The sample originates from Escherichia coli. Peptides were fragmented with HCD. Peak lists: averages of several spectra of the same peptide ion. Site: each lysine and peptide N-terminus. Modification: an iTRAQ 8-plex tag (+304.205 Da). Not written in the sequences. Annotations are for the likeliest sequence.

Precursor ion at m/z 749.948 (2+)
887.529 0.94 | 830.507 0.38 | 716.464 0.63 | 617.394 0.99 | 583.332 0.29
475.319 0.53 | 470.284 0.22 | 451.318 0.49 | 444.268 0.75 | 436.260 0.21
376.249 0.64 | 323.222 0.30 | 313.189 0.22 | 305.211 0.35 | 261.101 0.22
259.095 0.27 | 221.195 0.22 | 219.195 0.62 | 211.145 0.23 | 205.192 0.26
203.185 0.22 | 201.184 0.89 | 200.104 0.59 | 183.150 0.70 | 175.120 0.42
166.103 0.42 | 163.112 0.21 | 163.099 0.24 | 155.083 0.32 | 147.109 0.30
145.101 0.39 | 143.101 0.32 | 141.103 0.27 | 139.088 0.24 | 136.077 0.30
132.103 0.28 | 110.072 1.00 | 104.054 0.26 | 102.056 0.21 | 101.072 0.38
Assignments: 101.072 [Q immonium], 132.103 [y1], 305.211 [intact tag], 313.189 [y3-18], 376.249 [b1], 475.319 [b2], 617.394 [b4], 716.464 [b5], 830.507 [b6], 887.529 [b7]
Possible identities:
#1 AVAAVNGPIAQAL | 99%
Modified residues: only the fixed ones
Calculated monoisotopic mass: 1497.8822 Da
Explained intensity: 32%
Bond coverage: 7 of 12
Stretches of unproven order: P8-A12